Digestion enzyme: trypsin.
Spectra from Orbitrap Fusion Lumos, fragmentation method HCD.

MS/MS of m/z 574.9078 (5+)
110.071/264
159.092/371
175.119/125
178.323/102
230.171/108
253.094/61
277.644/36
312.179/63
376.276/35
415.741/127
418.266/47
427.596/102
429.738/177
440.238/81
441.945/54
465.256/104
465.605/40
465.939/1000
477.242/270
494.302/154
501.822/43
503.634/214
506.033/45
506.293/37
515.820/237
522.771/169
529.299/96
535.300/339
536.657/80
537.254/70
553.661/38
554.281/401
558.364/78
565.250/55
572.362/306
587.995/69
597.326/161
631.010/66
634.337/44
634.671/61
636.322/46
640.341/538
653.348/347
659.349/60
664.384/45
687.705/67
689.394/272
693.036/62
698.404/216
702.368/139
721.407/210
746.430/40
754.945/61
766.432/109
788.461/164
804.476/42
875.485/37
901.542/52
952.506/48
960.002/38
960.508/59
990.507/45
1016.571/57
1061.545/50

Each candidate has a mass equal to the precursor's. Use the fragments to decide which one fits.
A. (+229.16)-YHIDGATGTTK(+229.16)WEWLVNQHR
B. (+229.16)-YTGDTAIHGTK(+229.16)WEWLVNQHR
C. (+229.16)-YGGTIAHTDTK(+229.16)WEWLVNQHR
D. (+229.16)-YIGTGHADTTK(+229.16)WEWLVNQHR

Candidate D, (+229.16)-YIGTGHADTTK(+229.16)WEWLVNQHR.

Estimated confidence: high, 99%
Assigned peaks: imm. H at 110.071 | imm. W at 159.092 | y1 at 175.119 | whole tag at 230.171 | y4 2+ at 277.644 | y2 at 312.179 | b6 2+ at 429.738 | y3 at 440.238 | b7 2+ at 465.256 | b8 2+ at 522.771 | b11 3+ at 535.300 | y4-NH3 at 537.254 | y4 at 554.281 | b12 3+ at 597.326 | y5-NH3 at 636.322 | b13 3+ at 640.341 | y5 at 653.348 | b4 at 664.384 | b14 3+ at 702.368 | b5 at 721.407 | y6 at 766.432 | y7 at 952.506 | b13 2+ at 960.002 | b13 2+ iso1 at 960.508
Another precursor seems to contribute: (+229.16)-LDK(+229.16)SQIHDIVLVGGSTR, charge 4, m/z 574.84; its peaks: y5 at 477.242 | y7 at 689.394 | y8 at 788.461 | y9 at 901.542 | y10 at 1016.571